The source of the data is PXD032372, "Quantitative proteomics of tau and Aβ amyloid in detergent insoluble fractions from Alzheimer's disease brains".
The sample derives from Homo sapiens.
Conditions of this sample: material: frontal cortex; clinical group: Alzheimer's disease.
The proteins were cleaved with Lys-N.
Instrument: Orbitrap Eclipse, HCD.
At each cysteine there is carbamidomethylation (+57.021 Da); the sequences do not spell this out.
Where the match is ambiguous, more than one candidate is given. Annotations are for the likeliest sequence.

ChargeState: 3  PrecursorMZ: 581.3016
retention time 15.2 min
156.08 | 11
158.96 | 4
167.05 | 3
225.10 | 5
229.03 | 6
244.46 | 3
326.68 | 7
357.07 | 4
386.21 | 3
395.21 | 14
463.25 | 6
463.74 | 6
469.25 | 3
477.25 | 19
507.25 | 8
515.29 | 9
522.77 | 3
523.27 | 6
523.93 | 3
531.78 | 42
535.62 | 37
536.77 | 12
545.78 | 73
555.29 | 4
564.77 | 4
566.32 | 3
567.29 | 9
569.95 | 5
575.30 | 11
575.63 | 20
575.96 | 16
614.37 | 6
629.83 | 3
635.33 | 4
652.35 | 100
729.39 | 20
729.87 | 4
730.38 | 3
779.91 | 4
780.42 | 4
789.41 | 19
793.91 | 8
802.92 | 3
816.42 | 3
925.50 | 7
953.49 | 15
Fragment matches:
  156.08 y1
  225.10 internal-SH
  326.68 y6²⁺
  386.21 y7-H2O²⁺
  395.21 y7²⁺
  463.74 y8²⁺
  469.25 b5-NH3
  477.25 b9²⁺
  507.25 y9²⁺
  536.77 b10-H2O²⁺
  545.78 b10²⁺
  564.77 y10²⁺
  575.30 p-H2O³⁺
  575.63 p-NH3³⁺
  614.37 b6
  629.83 b12²⁺
  652.35 y6
  729.39 b7
  789.41 y7
  793.91 b15²⁺
  925.50 a9
  953.49 b9
Peptide call: KRGSGKDSHHPARTAH 99%
Mods: none
Calculated mass: 1740.8880 Da
Bond coverage: 7 of 15
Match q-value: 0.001
Taxon: Homo sapiens
Order not shown by the fragments: K1-K6, P11-A12, R13-A15